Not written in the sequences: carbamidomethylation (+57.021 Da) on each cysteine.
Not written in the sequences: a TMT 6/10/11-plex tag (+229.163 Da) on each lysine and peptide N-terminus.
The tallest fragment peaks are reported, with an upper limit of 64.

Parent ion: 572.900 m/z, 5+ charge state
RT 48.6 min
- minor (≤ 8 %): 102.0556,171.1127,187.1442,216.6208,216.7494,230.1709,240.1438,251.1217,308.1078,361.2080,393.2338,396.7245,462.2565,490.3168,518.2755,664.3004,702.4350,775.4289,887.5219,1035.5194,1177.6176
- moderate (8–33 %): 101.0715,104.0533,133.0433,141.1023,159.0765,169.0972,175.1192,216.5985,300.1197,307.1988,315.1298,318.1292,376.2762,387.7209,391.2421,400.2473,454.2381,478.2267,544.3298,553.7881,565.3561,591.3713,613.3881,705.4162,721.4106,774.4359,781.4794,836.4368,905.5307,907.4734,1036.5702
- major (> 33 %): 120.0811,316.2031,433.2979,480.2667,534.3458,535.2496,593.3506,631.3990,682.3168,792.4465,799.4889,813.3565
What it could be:
1. YSIQN[Deamidated]AQAAFCFSETIPAPTGK (near certain, 99%)
Modifications: deamidation on N5
Calculated monoisotopic mass: 2859.4519 Da
Bonds covered: 13 of 21
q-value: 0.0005
Protein: Somatotropin (Gh1, P01244)
Precursor neutral mass: 2859.464 Da
Explained peaks: y1 376.2762, y2 433.2979, y3 534.3458, y4 631.3990, y4^2 316.2031, y5 702.4350, y6 799.4889, y6^2 400.2473, b1 393.2338, b2 480.2667, b3 593.3506, b4 721.4106, b5 836.4368, b6 907.4734, b9 1177.6176, y4-H2O 613.3881, y4-H2O^2 307.1988, y6-H2O 781.4794, y6-H2O^2 391.2421, b2-H2O 462.2565, a3 565.3561, int PA-CO 141.1023, int TG 159.0765, int PA 169.0972, int SET-H2O 300.1197, int FC 308.1078, int QN[Deamidated]A 315.1298, int SET 318.1292, immonium Q 101.0715, immonium E 102.0556, immonium F 120.0811, immonium C(cam) 133.0433, cleaved tag 230.1709

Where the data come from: The sample was taken from Rattus norvegicus. Conditions of this sample: material: adenohypophysis; multiplexed conditions: negative control and GnRH (gonadorelin) treated. Digest: trypsin. The instrument was Q Exactive HF, and the fragmentation method was HCD.